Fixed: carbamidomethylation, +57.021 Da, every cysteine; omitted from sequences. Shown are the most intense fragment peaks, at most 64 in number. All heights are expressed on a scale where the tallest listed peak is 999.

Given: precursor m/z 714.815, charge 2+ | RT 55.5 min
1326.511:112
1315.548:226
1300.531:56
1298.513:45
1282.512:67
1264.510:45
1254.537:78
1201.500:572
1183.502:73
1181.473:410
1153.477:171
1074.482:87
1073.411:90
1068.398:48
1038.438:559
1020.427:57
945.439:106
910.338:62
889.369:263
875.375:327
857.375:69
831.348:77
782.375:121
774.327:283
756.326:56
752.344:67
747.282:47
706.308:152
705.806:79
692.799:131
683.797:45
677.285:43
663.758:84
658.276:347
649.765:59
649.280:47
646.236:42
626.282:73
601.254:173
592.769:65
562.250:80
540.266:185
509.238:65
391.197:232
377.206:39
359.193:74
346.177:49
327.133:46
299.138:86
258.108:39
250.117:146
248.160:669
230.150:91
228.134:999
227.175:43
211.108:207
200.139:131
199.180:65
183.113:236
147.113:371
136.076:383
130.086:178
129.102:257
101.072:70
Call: LNYYTPDYETK and a sodium ion in place of a proton (+21.982 Da), position not fixed by the fragments
Est. probability: 90%
Measured neutral mass: 1427.615 Da
Ions assigned: y(1) 147.113, y(2) 248.160, y(3) 377.206, y(4) 540.266, y(6) 774.327, y(7) 875.375, y(8) 1038.438, y(9) 1201.500, y(9)++ 601.254, y(10) 1315.548, y(10)++ 658.276, b(2) 228.134, b(3) 391.197, b(7) 889.369, b(9) 1181.473, b(10) 1282.512, y(1)-H2O 129.102, y(1)-NH3 130.086, y(2)-H2O 230.150, y(3)-H2O 359.193, y(8)-H2O 1020.427, y(10)-NH3 1298.513, y(10)-NH3++ 649.765, b(2)-NH3 211.108, b(10)-H2O 1264.510, a(2) 200.139, a(9) 1153.477, precursor-H2O++ 705.806, precursor-NH3++ 706.308, YY-CO internal 299.138, YY internal 327.133, Y immonium 136.076

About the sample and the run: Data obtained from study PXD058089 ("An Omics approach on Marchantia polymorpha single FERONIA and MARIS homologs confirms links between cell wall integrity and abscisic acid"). Species sampled: Marchantia polymorpha. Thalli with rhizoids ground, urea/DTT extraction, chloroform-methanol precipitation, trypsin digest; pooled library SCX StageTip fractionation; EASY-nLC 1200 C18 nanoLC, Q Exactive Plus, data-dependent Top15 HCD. Sample conditions: run type: fraction series; material: thallus with rhizoids; pooled conditions: Tak-1, Tak-2, Mpfer-1, Mpmri-1; extract: strong cation exchange fractionation; fraction: SCX fraction 5. Proteolysis was carried out with trypsin. Acquired on Q Exactive Plus with HCD.